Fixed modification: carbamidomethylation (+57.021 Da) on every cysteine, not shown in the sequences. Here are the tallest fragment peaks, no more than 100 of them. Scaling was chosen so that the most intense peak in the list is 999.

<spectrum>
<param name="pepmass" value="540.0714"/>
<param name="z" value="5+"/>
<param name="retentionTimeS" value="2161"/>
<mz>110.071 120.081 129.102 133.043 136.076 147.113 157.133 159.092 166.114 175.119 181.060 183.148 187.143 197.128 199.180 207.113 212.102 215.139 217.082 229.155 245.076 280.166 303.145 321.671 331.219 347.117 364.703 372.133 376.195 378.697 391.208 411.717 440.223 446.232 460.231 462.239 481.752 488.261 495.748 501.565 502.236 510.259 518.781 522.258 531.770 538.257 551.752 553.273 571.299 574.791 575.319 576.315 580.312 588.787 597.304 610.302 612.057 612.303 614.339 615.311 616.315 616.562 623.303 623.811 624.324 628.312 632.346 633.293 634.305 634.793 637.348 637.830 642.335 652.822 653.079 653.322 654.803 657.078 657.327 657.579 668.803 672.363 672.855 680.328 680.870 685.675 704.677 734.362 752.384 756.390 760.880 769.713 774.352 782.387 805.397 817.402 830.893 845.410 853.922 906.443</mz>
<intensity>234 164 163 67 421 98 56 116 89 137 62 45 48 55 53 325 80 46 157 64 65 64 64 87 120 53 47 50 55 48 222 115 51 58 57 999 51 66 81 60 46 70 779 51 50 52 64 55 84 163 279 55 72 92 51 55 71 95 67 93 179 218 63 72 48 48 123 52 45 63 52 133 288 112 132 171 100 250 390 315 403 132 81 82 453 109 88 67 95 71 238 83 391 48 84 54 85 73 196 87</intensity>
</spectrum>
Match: AYRPPGPGGHWCPNILTAYQERR (prob. 0.99)
Modifications: only the fixed ones
Formula: C120H178N38O32S
Calculated monoisotopic mass: 2695.3190 Da
Observed mass: 2695.321 Da
Fragment annotation: Imm-H 110.071 | Imm-C(cam) 133.043 | Imm-Y 136.076 | Imm-W 159.092 | y2++ 166.114 | y1 175.119 | int. LT-CO 187.143 | int. LT-H2O 197.128 | a2 207.113 | int. PN 212.102 | int. LT 215.139 | b6++ 321.671 | y2 331.219 | int. WC 347.117 | int. CPN 372.133 | y5++ 376.195 | b3 391.208 | y6++ 411.717 | y7++ 462.239 | b4 488.261 | b10++ 495.748 | y8++ 518.781 | y4-NH3 571.299 | y9++ 575.319 | b11++ 588.787 | a6 614.339 | y14+++ 615.311 | b6-H2O 624.324 | y10++ 632.346 | y15+++ 634.305 | b6 642.335 | y16+++ 653.322 | b12++ 668.803 | y11-NH3++ 672.363 | y11++ 680.870 | y17+++ 685.675 | y18+++ 704.677 | y5-NH3 734.362 | y12++ 760.880 | b14++ 774.352 | y6-NH3 805.397 | b15++ 830.893 | y13-NH3++ 845.410 | y13++ 853.922 | y7-NH3 906.443

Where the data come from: Sample conditions: run type: standard. Frag. method: HCD. No biological sample was used; the peptides were synthesised.